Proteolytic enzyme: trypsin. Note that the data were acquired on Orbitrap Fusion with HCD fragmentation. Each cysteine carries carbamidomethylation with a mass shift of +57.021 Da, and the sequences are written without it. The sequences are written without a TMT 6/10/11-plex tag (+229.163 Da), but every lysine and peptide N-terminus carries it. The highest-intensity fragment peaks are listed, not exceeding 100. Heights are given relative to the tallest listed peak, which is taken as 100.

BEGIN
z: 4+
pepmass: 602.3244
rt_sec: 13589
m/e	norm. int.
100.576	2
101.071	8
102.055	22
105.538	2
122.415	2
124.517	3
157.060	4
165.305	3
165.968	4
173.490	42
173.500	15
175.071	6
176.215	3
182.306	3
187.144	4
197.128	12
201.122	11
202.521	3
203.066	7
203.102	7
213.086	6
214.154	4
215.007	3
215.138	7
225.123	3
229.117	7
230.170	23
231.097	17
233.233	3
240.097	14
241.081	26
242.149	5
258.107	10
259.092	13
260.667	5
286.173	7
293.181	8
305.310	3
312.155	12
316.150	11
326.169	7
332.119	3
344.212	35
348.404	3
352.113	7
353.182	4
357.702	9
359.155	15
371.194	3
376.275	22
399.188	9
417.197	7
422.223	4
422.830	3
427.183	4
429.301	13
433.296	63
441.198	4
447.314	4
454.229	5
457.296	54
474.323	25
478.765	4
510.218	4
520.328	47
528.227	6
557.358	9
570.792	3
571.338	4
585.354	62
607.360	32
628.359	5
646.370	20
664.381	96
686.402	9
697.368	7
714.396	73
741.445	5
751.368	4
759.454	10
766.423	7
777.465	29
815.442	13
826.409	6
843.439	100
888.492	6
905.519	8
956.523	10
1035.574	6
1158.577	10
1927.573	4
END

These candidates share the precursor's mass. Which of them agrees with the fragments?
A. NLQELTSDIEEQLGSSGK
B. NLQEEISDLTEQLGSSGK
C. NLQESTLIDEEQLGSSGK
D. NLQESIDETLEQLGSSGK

NLQEEISDLTEQLGSSGK, labeled B. Matched b and y ions stand at 12 for A, 15 for B, 12 for C and 13 for D.

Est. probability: 99%
Peaks accounted for:
* 376.275 = y1
* 433.296 = y2
* 520.328 = y3
* 260.667 = y3 2+
* 607.360 = y4
* 664.381 = y5
* 777.465 = y6
* 905.519 = y7
* 344.212 = b1
* 457.296 = b2
* 585.354 = b3
* 714.396 = b4
* 843.439 = b5
* 956.523 = b6
* 1158.577 = b8
* 646.370 = y5-H2O
* 759.454 = y6-H2O
* 888.492 = y7-NH3
* 697.368 = b4-NH3
* 826.409 = b5-NH3
* 429.301 = a2
* 557.358 = a3
* 686.402 = a4
* 815.442 = a5
* 157.060 = SS-H2O internal
* 175.071 = SS internal
* 187.144 = LT-CO internal
* 197.128 = LT-H2O internal
* 201.122 = IS internal
* 203.066 = SD internal
* 203.102 = TE-CO internal
* 213.086 = TE-H2O internal
* 214.154 = LQ-CO internal
* 215.138 = LT internal
* 229.117 = DL internal
* 231.097 = TE internal
* 240.097 = QE-H2O internal
* 241.081 = EE-H2O internal
* 242.149 = LQ internal
* 258.107 = QE internal
* 259.092 = EE internal
* 316.150 = ISD internal
* 353.182 = LQE-H2O internal
* 359.155 = TEQ internal
* 371.194 = LQE internal
* 417.197 = SDLT internal
* 101.071 = Q immonium
* 102.055 = E immonium
* 230.170 = intact tag